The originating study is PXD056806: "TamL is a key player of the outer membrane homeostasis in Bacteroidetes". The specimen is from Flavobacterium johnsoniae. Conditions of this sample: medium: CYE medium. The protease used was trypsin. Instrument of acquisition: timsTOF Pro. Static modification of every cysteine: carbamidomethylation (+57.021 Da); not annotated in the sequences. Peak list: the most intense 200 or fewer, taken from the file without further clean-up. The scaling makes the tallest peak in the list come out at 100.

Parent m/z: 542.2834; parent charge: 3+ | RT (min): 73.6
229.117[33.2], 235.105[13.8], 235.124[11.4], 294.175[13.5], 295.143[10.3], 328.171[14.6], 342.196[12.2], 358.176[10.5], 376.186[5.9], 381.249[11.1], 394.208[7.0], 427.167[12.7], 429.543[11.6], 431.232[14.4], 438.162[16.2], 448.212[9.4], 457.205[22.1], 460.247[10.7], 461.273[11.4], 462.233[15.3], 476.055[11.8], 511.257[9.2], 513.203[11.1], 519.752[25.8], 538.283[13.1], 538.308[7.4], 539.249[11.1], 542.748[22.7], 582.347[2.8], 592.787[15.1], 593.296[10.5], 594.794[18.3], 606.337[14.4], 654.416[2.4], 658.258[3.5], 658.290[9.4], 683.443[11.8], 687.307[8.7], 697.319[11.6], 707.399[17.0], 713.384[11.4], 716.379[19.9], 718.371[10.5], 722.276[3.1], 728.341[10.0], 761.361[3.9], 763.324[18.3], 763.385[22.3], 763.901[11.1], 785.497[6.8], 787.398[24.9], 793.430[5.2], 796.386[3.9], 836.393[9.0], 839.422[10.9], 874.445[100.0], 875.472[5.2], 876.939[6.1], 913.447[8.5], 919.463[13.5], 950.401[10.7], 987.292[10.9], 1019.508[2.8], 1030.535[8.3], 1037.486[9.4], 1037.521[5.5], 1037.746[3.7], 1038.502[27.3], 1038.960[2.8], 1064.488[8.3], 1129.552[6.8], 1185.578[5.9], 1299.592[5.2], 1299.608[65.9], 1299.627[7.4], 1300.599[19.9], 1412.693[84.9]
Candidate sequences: {"VLIDFYSAHLDGFK": 0.99}
Mods: none | Chemical formula: C78H113N17O21 | Explained intensity: 35% | Bond coverage: 9 of 13 | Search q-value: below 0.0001 | Protein match: DNA repair protein RecO (recO, A5FM31) | Position in protein: 211-224 | Organism: Flavobacterium johnsoniae
Fragment assignments:
874.445: y8
1412.693: y12
1299.608: y11
787.398: y7
763.385: y13++
716.379: y6
592.787: y10++
294.175: y2
539.249: int(IDFY)
448.212: y4-H2O
394.208: y7++
376.186: int(IDF)
1037.521: y9
1019.508: y9-H2O